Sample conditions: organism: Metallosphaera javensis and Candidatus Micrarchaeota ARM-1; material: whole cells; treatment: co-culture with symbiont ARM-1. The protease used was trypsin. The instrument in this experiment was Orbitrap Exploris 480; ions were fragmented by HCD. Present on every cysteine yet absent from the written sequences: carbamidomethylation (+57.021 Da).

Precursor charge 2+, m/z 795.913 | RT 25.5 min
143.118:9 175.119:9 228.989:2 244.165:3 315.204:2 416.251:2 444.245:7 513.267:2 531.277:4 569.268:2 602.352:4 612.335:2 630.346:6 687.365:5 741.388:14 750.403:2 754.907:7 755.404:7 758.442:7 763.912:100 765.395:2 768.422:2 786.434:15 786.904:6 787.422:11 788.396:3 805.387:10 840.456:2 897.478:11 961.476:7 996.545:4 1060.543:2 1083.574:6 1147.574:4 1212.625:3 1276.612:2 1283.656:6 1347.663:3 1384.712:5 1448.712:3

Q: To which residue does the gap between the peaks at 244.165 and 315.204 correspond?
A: The gap equals 71.039 and corresponds to alanine (A), which has a residue mass of 71.037.

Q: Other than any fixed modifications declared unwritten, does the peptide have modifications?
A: Yes. Modification list: methylation on K1 and oxidation on M10.

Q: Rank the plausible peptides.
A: K(+14.02)TAESVGVPM(+15.99)SVAER 85%

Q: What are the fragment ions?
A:
- 175.119: y1
- 244.165: b2
- 315.204: b3
- 416.251: a4
- 444.245: b4
- 513.267: b5-H2O
- 531.277: b5
- 602.352: a6
- 612.335: b6-H2O
- 630.346: b6
- 687.365: b7
- 741.388: y7-CH4SO
- 758.442: a8
- 763.912: prec-CH4SO++
- 768.422: b8-H2O
- 786.434: b8
- 786.904: prec-H2O++
- 805.387: y7
- 840.456: y8-CH4SO
- 897.478: y9-CH4SO
- 961.476: y9
- 996.545: y10-CH4SO
- 1060.543: y10
- 1083.574: y11-CH4SO
- 1147.574: y11
- 1212.625: y12-CH4SO
- 1276.612: y12
- 1283.656: y13-CH4SO
- 1347.663: y13
- 1384.712: y14-CH4SO
- 1448.712: y14

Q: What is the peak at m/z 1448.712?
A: m/z: 1448.712 | Ion: y14 | Description: the last 14 residues (TAESVGVPMSVAER), charge 1+